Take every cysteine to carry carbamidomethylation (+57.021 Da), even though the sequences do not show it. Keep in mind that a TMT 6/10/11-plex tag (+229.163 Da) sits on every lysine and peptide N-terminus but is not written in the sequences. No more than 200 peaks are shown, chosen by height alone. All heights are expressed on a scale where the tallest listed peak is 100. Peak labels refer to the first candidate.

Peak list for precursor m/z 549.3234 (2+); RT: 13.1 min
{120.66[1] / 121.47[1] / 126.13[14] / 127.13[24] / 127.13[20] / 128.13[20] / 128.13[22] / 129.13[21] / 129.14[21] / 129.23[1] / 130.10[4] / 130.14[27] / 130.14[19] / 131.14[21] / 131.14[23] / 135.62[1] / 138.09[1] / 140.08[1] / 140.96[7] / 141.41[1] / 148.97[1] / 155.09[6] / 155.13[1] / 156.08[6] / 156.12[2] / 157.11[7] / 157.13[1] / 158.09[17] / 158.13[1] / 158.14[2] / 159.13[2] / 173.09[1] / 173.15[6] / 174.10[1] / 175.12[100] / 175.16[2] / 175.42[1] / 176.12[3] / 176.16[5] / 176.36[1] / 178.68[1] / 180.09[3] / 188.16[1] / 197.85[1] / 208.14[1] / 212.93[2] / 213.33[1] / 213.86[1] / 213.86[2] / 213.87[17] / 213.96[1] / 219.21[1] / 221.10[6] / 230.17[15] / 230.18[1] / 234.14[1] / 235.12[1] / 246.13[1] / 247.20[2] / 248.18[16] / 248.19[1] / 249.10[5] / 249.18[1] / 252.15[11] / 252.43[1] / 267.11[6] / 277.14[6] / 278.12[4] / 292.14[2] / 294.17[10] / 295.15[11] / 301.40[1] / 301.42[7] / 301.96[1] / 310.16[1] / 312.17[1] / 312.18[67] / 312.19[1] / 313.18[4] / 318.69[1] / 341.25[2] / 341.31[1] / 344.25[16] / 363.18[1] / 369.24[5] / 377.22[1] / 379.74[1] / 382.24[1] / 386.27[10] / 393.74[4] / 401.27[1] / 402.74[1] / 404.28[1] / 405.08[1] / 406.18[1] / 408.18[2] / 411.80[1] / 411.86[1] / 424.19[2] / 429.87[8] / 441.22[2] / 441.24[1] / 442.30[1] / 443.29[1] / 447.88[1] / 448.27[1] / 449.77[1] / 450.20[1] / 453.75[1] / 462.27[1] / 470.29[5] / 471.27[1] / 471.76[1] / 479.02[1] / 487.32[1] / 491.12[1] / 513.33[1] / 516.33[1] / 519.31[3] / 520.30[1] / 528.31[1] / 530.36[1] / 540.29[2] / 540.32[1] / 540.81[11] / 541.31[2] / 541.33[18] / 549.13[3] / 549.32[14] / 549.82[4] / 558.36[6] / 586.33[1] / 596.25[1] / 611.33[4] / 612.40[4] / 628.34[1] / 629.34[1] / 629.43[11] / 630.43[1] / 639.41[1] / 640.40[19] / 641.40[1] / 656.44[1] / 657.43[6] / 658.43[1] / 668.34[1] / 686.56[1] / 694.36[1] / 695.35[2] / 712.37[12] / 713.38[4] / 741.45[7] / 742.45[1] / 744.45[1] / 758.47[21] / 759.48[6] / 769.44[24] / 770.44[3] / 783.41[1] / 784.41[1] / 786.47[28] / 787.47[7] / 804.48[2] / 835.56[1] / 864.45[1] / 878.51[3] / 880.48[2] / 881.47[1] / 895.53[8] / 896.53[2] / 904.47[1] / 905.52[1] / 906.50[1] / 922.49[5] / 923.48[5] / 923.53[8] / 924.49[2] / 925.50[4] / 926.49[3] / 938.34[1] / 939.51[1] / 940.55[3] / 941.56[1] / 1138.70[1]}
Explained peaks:
* 175.12 = y1
* 312.18 = y2
* 441.22 = y3
* 540.29 = y4
* 611.33 = y5
* 712.37 = y6
* 386.27 = b1
* 487.32 = b2
* 558.36 = b3
* 657.43 = b4
* 786.47 = b5
* 393.74 = b5 2+
* 923.53 = b6
* 462.27 = b6 2+
* 157.11 = y1-H2O
* 158.09 = y1-NH3
* 294.17 = y2-H2O
* 295.15 = y2-NH3
* 424.19 = y3-NH3
* 694.36 = y6-H2O
* 695.35 = y6-NH3
* 470.29 = b2-NH3
* 541.33 = b3-NH3
* 639.41 = b4-H2O
* 640.40 = b4-NH3
* 769.44 = b5-NH3
* 905.52 = b6-H2O
* 906.50 = b6-NH3
* 453.75 = b6-NH3 2+
* 530.36 = a3
* 629.43 = a4
* 758.47 = a5
* 895.53 = a6
* 540.32 = precursor-H2O 2+
* 540.81 = precursor-NH3 2+
* 549.32 = precursor 2+
* 173.09 = int TA
* 249.10 = int EH-H2O
* 267.11 = int EH
* 230.17 = tag ion
* 126.13 = tag reporter
* 127.13 = tag reporter
* 127.13 = tag reporter
* 128.13 = tag reporter
* 128.13 = tag reporter
* 129.13 = tag reporter
* 129.14 = tag reporter
* 130.14 = tag reporter
* 130.14 = tag reporter
* 131.14 = tag reporter
* 131.14 = tag reporter
* 176.12 = y1 13C
* 313.18 = y2 13C
* 541.31 = precursor-NH3 2+ 13C
* 549.82 = precursor 2+ 13C
* 630.43 = a4 13C
* 641.40 = b4-NH3 13C
* 658.43 = b4 13C
* 713.38 = y6 13C
* 759.48 = a5 13C
* 770.44 = b5-NH3 13C
* 787.47 = b5 13C
* 896.53 = a6 13C
Proposed peptide: RTAVEHR (99%)
Molecular formula: C43[13C]4H81N16[15N]O13 | Error: +1.7 ppm | Explained intensity: 72% | Bonds covered: 6 of 6 | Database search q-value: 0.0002 | Taxon: Mus musculus | Stretches of unproven order: none

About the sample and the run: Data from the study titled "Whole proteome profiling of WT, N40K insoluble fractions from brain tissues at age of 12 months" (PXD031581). organism=Mus musculus. The sample: run type: fraction series; material: hippocampus; time: 12 months of age; extract: RIPA-insoluble fraction (8 M urea, 2% SDS); tmt mix: wild type and N40K transgenic; fraction: 25. For digestion, trypsin was used. Mass spectrometer: Q Exactive HF. Fragmentation method: HCD.